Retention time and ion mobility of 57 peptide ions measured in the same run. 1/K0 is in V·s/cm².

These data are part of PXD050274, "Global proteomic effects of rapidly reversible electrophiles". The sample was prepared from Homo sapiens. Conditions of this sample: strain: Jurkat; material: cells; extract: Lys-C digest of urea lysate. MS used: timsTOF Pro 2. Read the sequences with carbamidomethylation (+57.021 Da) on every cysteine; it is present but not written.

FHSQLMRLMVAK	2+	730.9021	29.6	1.012
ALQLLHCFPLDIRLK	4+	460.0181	41.7	0.752
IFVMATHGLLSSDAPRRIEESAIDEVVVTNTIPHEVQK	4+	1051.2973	41.3	1.193
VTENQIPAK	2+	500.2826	17.8	0.817
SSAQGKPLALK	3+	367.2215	18.0	0.748
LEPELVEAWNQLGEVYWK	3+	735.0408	51.4	0.914
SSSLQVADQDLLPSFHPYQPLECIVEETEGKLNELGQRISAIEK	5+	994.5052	54.8	1.114
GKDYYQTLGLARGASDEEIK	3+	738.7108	28.5	0.992
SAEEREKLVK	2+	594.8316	13.3	0.871
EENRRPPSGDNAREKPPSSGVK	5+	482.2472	13.4	0.789
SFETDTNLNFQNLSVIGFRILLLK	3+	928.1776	55.8	1.086
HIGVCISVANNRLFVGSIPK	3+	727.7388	35.7	0.958
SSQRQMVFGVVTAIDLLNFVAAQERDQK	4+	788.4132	53.7	0.947
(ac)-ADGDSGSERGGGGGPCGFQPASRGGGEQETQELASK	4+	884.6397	25.0	1.050
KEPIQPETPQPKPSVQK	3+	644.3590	19.1	0.896
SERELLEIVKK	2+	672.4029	26.4	0.958
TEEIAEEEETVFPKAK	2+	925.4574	29.3	1.124
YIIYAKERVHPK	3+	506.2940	18.5	0.809
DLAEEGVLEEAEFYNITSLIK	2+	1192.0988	55.0	1.240
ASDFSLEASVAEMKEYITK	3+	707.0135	44.1	0.907
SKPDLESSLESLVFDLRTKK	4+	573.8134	43.3	0.795
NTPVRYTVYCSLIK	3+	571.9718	31.6	0.797
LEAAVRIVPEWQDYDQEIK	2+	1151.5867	38.0	1.233
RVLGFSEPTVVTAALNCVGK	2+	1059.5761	40.2	1.188
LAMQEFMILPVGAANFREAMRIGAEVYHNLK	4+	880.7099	52.4	1.079
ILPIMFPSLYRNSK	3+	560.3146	41.6	0.851
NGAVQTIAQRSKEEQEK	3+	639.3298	18.2	0.861
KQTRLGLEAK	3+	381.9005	15.6	0.719
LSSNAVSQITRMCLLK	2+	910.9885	36.1	1.175
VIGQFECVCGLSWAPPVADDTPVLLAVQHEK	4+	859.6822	46.9	1.106
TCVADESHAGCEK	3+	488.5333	13.7	0.777
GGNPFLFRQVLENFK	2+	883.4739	42.7	1.147
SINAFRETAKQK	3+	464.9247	17.2	0.731
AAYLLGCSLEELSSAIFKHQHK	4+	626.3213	45.0	0.784
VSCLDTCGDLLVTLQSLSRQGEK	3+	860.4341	44.0	1.060
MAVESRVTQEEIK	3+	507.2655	22.7	0.779
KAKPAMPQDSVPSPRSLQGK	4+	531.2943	21.8	0.854
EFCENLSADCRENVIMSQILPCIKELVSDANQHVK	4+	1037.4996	49.8	1.158
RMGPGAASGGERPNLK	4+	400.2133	17.3	0.765
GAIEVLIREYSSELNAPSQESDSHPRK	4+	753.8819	39.6	0.888
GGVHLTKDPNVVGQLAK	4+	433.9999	25.8	0.819
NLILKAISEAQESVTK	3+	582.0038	18.3	0.835
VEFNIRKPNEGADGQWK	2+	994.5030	26.5	1.136
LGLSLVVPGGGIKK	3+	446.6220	34.4	0.786
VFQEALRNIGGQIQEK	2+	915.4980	31.2	1.129
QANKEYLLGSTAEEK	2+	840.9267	23.1	1.033
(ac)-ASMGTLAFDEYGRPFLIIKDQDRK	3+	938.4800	43.0	1.069
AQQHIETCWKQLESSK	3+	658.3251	24.8	0.891
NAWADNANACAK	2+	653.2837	20.0	0.919
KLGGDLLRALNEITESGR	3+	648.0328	46.8	0.959
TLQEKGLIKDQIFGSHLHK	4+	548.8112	26.6	0.826
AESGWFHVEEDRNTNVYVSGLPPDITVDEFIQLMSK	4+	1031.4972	52.0	0.940
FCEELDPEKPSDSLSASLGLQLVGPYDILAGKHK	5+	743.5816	43.7	0.942
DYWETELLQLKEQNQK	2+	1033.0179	38.6	1.229
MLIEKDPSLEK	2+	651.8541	24.7	0.935
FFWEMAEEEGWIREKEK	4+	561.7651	39.3	0.762
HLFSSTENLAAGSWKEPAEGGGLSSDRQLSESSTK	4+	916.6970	30.7	1.107